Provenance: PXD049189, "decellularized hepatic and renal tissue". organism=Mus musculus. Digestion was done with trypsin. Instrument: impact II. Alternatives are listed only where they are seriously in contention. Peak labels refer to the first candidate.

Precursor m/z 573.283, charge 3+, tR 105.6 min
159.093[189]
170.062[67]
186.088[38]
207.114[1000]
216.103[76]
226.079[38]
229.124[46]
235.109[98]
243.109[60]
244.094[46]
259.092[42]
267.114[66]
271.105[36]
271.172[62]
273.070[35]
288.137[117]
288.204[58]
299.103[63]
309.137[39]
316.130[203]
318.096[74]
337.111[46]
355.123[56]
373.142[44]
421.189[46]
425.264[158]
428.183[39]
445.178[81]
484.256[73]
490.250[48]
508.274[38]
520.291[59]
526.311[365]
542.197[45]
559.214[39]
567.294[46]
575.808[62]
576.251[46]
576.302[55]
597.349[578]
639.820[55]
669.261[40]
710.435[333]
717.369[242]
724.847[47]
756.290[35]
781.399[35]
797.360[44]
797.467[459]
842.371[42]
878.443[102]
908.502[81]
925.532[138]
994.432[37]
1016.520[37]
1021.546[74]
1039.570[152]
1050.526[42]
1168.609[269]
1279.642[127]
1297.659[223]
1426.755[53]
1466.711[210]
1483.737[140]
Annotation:
  288.204 y(2)
  425.264 y(3)
  526.311 y(4)
  597.349 y(5)
  710.435 y(6)
  797.467 y(7)
  925.532 y(8)
  1039.570 y(9)
  520.291 y(9) 2+
  1168.609 y(10)
  1297.659 y(11)
  1483.737 y(12)
  235.109 b(2)
  421.189 b(3)
  908.502 y(8)-NH3
  575.808 y(10)-H2O 2+
  576.302 y(10)-NH3 2+
  1279.642 y(11)-H2O
  1466.711 y(12)-NH3
  207.114 a(2)
  243.109 int(NQ)
  244.094 int(EN)
  259.092 int(EE)
  288.137 int(WE-CO)
  316.130 int(WE)
  445.178 int(WEE)
  559.214 int(WEEN)
  159.093 immonium W
Matches:
#1 SFWEENQSLATHIR, 99%
Modified residues: none; Formula: C76H112N22O24; Share of listed intensity explained: 73%; Backbone bonds with an ion: 11 of 13; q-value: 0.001; Measured neutral mass: 1716.827 Da